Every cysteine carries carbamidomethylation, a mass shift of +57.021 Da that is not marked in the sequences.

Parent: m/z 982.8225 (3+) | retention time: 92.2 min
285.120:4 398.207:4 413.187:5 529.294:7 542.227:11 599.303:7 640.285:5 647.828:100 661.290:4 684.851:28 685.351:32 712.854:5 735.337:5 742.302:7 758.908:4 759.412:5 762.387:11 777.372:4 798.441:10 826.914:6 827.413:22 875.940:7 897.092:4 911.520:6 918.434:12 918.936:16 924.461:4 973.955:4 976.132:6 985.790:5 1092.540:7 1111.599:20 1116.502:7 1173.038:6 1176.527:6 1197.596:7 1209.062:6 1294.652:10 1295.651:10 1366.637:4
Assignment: ALKEENLLAEPWEEPPPFYEEFIR (0.90)
Chemical formula: C139H200N30O41
Calculated mass: 2945.4487 Da
Precursor mass error: -1.0 ppm
Marked peaks: y9 at 1197.596, y9++ at 599.303, y10 at 1294.652, y10++ at 647.828, y14++ at 918.434, b6 at 685.351, b7 at 798.441, b8 at 911.520, b10 at 1111.599, b13++ at 762.387, b14++ at 826.914, y15-H2O++ at 973.955, internal-EPWE at 542.227, y14++ isotope at 918.936, y10 isotope at 1295.651

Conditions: Taxonomy: Adineta vaga. The sample: material: whole animal soluble protein extract. Protease for the digest: trypsin. What were the spectra measured on? timsTOF Pro.